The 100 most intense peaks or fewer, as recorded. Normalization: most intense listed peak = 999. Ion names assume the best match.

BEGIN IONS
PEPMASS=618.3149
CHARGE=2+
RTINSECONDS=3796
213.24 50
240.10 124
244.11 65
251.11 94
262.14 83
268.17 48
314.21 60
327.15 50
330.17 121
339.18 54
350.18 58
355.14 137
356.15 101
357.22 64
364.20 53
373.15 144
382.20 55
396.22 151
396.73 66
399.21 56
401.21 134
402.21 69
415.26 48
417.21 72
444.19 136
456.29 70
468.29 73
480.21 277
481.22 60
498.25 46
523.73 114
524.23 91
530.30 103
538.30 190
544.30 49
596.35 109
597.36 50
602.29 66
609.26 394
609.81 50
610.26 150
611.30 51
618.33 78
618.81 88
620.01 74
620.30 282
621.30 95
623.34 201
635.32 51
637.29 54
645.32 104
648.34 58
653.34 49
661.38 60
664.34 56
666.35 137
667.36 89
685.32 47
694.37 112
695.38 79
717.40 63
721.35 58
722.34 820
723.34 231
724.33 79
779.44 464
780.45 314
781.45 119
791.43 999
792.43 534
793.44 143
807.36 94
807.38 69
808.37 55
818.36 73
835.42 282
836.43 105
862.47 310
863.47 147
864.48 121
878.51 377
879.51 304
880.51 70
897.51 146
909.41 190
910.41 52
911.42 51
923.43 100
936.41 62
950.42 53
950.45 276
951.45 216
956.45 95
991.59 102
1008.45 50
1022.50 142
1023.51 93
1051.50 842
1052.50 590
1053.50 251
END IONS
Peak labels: 268.17 = b3-H2O, 330.17 = int. ITD, 401.21 = b4, 402.21 = b4+i, 480.21 = y4, 481.22 = y4+i, 609.26 = y5, 609.81 = parent-NH3(2+), 610.26 = y5+i, 722.34 = y6, 723.34 = y6+i, 835.42 = y7, 836.43 = y7+i, 950.45 = y8, 951.45 = y8+i, 1051.50 = y9, 1052.50 = y9+i, 1053.50 = y9+2i
Top hit: AITDIIEMDSK
Posterior probability: 0.99
Modifications: none
Precursor mass error: +3.0 ppm
Bond coverage: 6 of 10
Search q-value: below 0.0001
Observed mass: 1234.615 Da
Residues the ladder does not order: A1-I2, M8-K11

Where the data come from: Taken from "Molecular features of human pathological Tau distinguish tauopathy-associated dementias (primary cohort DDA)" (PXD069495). Sample source (organism): Homo sapiens. Conditions of this sample: material: cerebral cortex; clinical group: chronic traumatic encephalopathy; extract: sarkosyl-insoluble fraction. enzyme=trypsin. The peptides were measured on timsTOF Pro.